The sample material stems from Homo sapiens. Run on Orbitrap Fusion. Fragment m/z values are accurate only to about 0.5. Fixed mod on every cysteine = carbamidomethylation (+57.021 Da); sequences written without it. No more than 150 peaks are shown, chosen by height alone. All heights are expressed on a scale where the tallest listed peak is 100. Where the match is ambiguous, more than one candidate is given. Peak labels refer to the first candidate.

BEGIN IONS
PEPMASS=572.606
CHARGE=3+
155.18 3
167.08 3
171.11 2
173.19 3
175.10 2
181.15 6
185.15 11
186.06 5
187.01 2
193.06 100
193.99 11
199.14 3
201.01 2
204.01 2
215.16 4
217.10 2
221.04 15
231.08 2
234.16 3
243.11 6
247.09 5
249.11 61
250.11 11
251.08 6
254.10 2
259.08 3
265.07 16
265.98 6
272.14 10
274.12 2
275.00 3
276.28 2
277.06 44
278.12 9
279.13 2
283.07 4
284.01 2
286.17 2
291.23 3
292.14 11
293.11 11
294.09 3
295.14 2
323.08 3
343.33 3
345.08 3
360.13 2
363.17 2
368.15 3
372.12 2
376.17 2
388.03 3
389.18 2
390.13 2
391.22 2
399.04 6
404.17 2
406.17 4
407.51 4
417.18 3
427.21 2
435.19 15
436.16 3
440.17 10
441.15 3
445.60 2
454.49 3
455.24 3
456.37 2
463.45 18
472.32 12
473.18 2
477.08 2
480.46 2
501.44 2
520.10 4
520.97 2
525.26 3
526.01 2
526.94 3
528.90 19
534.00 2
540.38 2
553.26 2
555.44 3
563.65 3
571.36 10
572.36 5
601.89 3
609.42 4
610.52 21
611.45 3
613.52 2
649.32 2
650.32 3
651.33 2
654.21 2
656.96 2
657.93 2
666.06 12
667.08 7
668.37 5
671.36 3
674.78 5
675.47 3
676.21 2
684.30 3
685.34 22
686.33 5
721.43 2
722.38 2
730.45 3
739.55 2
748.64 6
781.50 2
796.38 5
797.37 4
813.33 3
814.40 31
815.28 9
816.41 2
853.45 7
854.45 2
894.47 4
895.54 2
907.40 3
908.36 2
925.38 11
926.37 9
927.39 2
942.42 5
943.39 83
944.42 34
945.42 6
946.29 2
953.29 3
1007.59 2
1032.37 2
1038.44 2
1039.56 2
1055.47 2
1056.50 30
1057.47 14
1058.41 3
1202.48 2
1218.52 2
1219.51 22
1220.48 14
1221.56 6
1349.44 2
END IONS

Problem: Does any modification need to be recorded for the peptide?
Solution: Yes, report a heavy SILAC label on K10 and a heavy SILAC label on R13.

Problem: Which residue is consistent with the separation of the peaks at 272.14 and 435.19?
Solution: Taking the difference yields 163.05, in agreement with tyrosine (Y), residue mass 163.06.

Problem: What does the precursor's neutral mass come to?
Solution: That works out to 1714.796 Da: (m/z − 1.00728) × 3.

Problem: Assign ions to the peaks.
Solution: y1 +R[Label:13C(6)15N(4)] = 185.15 | y2 +S = 272.14 | y3 +Y = 435.19 | y5 +NK[Label:13C(6)15N(2)] = 685.34 | y6 +E = 814.40 | y7 +E = 943.39 | y7^2 = 472.32 | y8 +I = 1056.50 | y8^2 = 528.90 | y9 +Y = 1219.51 | y9^2 = 610.52 | y10^2 +E = 674.78 | b2 +GY = 221.04 | b3 +F = 368.15 | b4^2 +E = 249.11 | y1-18 = 167.08 | y2-18 = 254.10 | y3-18 = 417.18 | y4-18 = 553.26 | y7-18 = 925.38 | a2 = 193.06 | y3+i = 436.16 | y5+i = 686.33 | y6+i = 815.28 | y7+i = 944.42 | y8+i = 1057.47 | y9+i = 1220.48

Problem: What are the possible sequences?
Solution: {"GYFEYIEENK[Label:13C(6)15N(2)]YSR[Label:13C(6)15N(4)]": "very strong"}

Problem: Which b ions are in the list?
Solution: b2, b3 and b4.

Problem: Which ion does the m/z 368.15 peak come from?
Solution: Assignment for m/z 368.15: b3, i.e. the first 3 residues (GYF), charge 1+.

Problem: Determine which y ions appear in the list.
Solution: y1, y2, y3, y5, y6, y7, y8, y9 and y10.